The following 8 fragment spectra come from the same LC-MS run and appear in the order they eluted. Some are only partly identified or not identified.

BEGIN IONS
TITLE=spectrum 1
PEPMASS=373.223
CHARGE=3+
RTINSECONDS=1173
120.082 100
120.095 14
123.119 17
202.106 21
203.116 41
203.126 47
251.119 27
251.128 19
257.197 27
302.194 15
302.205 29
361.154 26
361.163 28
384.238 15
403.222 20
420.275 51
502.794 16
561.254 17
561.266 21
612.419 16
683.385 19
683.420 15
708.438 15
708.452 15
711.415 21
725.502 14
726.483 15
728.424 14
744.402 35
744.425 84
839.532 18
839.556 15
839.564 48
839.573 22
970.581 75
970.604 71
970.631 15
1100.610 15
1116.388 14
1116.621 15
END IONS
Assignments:
612.419	y5
725.502	y6
839.556	y7
420.275	y7²⁺
970.581	y8
251.119	a2
384.238	internal NIR
120.082	immonium F
Peptide candidates:
* FMNIRPVKL, probability 80%

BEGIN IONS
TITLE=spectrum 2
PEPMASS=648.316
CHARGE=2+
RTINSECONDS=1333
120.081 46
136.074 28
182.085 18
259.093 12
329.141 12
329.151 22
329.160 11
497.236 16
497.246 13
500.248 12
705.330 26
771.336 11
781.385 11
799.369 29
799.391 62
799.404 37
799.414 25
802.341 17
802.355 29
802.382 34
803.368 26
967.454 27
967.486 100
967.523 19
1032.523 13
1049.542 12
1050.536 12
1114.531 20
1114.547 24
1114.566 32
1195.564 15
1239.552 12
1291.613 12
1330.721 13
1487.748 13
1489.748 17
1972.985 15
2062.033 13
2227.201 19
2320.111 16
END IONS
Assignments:
182.085	y1
329.151	y2
497.236	y4
799.391	b7
967.486	b9
1114.547	b10
781.385	b7-H2O
120.081	immonium F
136.074	immonium Y
Peptide candidates:
* KTEDPDLPAFY, probability 85%
Modified residues: none
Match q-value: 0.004

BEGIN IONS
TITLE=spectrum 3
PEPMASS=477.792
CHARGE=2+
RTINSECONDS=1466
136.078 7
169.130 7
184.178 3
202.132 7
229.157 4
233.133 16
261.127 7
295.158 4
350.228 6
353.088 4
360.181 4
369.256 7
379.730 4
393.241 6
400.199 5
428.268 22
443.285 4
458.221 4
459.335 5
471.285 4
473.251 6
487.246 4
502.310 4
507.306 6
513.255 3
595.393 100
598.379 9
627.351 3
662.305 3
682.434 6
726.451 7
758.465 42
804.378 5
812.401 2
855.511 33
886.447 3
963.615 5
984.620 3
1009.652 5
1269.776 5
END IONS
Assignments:
229.157	y2
595.393	y5
758.465	y6
379.730	y6²⁺
855.511	y7
428.268	y7²⁺
360.181	b3
726.451	b6
169.130	a2
233.133	internal PY-CO
261.127	internal PY
136.078	immonium Y
Peptide candidates:
* VPYPRIPL, probability 65%
* VPYLPRLP, probability 5%

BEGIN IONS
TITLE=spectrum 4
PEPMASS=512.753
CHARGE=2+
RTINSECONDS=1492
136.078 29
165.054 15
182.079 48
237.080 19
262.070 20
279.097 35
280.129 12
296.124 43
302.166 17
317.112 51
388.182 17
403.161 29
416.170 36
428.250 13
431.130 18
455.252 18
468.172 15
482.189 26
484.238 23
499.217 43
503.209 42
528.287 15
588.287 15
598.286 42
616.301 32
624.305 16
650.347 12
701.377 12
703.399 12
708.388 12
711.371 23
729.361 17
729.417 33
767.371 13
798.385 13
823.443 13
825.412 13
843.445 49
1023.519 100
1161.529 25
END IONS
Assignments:
182.079	y1
296.124	y2
708.388	y6
823.443	y7
317.112	b3
416.170	b4
503.209	b5
616.301	b6
729.361	b7
843.445	b8
279.097	y2-NH3
598.286	b6-H2O
711.371	b7-H2O
825.412	b8-H2O
388.182	a4
701.377	a7
428.250	internal SLLN
136.078	immonium Y
Peptide candidates:
* NSDVSLLNY, probability 98%
Modified residues: none
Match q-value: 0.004

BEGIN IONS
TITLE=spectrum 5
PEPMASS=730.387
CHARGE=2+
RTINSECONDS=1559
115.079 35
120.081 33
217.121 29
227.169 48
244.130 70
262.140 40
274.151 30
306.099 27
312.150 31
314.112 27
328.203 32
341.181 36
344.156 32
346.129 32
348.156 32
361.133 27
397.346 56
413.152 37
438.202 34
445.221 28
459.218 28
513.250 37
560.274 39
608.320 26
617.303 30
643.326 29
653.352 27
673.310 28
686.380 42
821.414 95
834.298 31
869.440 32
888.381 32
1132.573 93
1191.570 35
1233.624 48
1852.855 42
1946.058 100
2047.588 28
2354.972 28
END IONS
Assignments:
262.140	y2
821.414	y7
1132.573	y10
1233.624	y11
617.303	y11²⁺
227.169	b2
244.130	y2-H2O
459.218	y4-NH3
560.274	y5-NH3
608.320	y11-H2O²⁺
120.081	immonium F
Peptide candidates:
* IITPDVPFTVDKD, probability 80%

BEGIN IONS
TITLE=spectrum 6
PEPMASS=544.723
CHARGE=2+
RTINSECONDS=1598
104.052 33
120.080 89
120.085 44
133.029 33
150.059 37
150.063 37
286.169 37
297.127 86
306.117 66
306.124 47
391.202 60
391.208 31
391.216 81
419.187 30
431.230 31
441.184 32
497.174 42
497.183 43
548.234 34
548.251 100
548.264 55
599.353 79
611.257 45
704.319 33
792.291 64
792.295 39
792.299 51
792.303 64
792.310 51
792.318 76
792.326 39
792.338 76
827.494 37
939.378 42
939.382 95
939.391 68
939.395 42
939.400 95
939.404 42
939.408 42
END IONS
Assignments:
150.059	y1
297.127	y2
306.117	b3
548.251	b5
792.318	b7
939.382	b8
104.052	immonium M
120.080	immonium F
Peptide candidates:
* (-17.03)-QHGLEEDFM, probability 90%
Modified residues: cyclisation to pyroglutamate on the N-terminus
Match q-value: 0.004

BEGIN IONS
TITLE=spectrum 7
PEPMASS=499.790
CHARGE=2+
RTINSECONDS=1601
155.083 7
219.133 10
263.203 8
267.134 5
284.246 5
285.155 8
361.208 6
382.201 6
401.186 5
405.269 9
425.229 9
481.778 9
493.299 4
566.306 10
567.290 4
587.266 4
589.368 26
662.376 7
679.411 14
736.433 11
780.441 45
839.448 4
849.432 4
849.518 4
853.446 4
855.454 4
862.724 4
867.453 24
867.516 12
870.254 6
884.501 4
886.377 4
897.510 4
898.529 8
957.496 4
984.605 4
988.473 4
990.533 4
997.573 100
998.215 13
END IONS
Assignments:
219.133	y2
589.368	y5
566.306	b5
679.411	b6
780.441	b7
867.453	b8
662.376	b6-NH3
382.201	b7-NH3²⁺
849.432	b8-H2O
425.229	b8-H2O²⁺
155.083	a2
Peptide candidates:
* (-17.03)-QANIRLTSL, probability 90%
Modified residues: cyclisation to pyroglutamate on the N-terminus
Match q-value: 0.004

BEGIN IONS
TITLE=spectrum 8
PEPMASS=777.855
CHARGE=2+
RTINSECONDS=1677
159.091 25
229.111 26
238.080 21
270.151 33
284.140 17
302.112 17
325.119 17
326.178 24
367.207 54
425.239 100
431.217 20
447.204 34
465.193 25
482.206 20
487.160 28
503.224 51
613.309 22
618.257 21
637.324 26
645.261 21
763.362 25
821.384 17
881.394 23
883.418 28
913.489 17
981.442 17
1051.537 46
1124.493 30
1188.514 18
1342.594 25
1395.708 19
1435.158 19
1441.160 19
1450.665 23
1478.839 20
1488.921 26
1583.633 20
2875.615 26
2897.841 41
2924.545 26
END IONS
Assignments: nothing assigned
Peptide candidates: unknown

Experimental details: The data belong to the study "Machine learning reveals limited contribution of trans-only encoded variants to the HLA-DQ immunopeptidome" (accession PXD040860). Species: Homo sapiens. Experimental condition: run type: fraction series; strain: IHW09023; material: HLA-homozygous B lymphoblastoid cells; medium: RPMI with 15% fetal bovine serum and sodium pyruvate; extract: HLA-DQ-bound peptides (SPVL3 antibody affinity eluate); fraction: RP-HPLC fraction 22. Enzyme: none (no digestion step). Tandem mass spectra were obtained on TripleTOF 5600.